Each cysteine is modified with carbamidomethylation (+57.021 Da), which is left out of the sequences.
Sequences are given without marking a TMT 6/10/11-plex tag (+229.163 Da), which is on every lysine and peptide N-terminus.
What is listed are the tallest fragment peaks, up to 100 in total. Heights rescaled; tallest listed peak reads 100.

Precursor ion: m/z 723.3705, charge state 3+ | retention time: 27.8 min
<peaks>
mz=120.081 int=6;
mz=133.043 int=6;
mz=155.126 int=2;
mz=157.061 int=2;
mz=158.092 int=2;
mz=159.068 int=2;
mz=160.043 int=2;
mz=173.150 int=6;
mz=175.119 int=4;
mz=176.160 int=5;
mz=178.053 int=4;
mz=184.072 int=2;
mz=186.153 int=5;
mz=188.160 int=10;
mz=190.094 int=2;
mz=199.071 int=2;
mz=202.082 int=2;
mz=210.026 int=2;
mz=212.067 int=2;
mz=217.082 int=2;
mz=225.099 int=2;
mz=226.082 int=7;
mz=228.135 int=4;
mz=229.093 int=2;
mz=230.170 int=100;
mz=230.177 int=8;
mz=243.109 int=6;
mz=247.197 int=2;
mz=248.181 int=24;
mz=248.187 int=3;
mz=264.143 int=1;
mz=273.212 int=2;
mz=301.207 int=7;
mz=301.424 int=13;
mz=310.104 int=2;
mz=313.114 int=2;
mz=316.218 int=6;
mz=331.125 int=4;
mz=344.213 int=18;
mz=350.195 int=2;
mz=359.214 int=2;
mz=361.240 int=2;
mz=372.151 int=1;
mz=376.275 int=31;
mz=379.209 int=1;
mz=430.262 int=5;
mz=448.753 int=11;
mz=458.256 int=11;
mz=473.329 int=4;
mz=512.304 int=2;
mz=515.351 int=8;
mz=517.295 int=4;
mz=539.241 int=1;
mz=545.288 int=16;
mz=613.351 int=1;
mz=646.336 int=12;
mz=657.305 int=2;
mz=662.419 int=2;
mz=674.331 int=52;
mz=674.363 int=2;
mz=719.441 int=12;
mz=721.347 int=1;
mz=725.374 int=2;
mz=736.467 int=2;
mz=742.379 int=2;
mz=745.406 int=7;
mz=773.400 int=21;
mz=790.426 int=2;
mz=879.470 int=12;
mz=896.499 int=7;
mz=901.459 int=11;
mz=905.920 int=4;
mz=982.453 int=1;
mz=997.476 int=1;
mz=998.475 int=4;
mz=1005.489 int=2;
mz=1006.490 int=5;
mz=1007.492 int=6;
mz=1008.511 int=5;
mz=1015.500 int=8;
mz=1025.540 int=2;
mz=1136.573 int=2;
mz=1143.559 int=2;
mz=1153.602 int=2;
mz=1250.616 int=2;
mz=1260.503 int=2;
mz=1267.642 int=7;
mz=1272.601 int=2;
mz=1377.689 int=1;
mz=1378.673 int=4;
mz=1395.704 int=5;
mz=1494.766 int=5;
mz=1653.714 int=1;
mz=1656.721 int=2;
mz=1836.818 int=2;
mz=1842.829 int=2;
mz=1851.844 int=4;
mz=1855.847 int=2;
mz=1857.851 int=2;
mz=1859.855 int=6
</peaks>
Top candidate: NNSEVQNQECGFRK
Chance of being right: 0.99
Close rivals: none close
Monoisotopic mass: 2167.0846 Da
Mass error: +2.3 ppm
Matched intensity: 69%
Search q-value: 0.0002
Matched peaks:
- 120.08: F immonium
- 133.04: C(cam) immonium
- 184.07: internal NS-H2O
- 199.07: internal SE-H2O
- 202.08: internal NS
- 217.08: internal SE
- 228.14: internal VQ
- 230.17: whole tag
- 243.11: internal QN
- 313.11: internal NSE-H2O
- 316.22: a1+
- 331.13: internal NSE
- 344.21: b1+
- 372.15: internal NQE
- 376.28: y1+
- 430.26: a2+
- 448.75: y5++
- 458.26: b2+
- 515.35: y2-NH3+
- 517.30: a3+
- 545.29: b3+
- 646.34: a4+
- 657.31: b4-NH3+
- 662.42: y3-NH3+
- 674.33: b4+
- 719.44: y4-NH3+
- 736.47: y4+
- 745.41: a5+
- 773.40: b5+
- 879.47: y5-NH3+
- 896.50: y5+
- 901.46: b6+
- 998.48: b7-NH3+
- 1008.51: y6-NH3+
- 1015.50: b7+
- 1025.54: y6+
- 1136.57: y7-NH3+
- 1143.56: b8+
- 1153.60: y7+
- 1250.62: y8-NH3+
- 1267.64: y8+
- 1272.60: b9+
- 1377.69: y9-H2O+
- 1378.67: y9-NH3+
- 1395.70: y9+
- 1494.77: y10+

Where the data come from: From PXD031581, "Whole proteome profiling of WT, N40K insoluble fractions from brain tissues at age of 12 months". Sample origin: Mus musculus. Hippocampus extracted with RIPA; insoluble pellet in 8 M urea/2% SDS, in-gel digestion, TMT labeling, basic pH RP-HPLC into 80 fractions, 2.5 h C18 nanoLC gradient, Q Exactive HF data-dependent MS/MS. Digested with trypsin. Mass spectrometer: Q Exactive HF. Fragmentation method: HCD.